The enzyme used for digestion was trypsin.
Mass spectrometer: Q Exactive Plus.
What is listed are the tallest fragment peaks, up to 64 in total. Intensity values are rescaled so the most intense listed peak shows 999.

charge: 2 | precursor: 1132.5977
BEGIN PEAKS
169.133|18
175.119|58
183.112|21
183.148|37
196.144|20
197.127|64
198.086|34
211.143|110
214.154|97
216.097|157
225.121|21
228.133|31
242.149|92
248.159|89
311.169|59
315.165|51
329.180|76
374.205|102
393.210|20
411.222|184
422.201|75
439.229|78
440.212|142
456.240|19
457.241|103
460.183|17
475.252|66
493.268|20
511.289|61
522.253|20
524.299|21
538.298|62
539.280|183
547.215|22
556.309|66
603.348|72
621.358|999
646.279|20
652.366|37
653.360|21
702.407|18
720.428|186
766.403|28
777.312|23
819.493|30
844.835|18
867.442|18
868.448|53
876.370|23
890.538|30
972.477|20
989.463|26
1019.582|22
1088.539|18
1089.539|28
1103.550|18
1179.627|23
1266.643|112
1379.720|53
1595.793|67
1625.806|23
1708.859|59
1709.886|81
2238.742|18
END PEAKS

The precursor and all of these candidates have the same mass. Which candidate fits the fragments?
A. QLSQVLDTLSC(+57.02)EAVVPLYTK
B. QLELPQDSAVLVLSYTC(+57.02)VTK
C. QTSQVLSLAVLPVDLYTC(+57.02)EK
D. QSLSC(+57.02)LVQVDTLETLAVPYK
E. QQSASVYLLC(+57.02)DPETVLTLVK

(A)
Matched fragment ions of the b and y series: 17 for A, 2 for B, 0 for C, 2 for D and 0 for E.

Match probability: 99%
Marked peaks: 169.133 int(VP-CO); 183.148 int(PL-CO); 197.127 int(VP); 198.086 int(SQ-H2O); 211.143 int(PL); 214.154 a2; 216.097 int(SQ); 225.121 b2-NH3; 228.133 int(QV); 242.149 b2; 248.159 y2; 311.169 b3-H2O; 315.165 int(SQV); 329.180 b3; 374.205 int(PLY); 393.210 y3-H2O; 411.222 y3; 439.229 b4-H2O; 440.212 b4-NH3; 457.241 b4; 460.183 int(C(+57.02)EAV); 475.252 int(PLYT); 524.299 y4; 538.298 b5-H2O; 539.280 b5-NH3; 556.309 b5; 603.348 y5-H2O; 621.358 y5; 652.366 b6-NH3; 702.407 y6-H2O; 720.428 y6; 766.403 b7-H2O; 819.493 y7; 867.442 b8-H2O; 868.448 b8-NH3; 890.538 y8; 1019.582 y9; 1179.627 y10; 1266.643 y11; 1379.720 y12; 1595.793 y14; 1625.806 b15-H2O; 1708.859 y15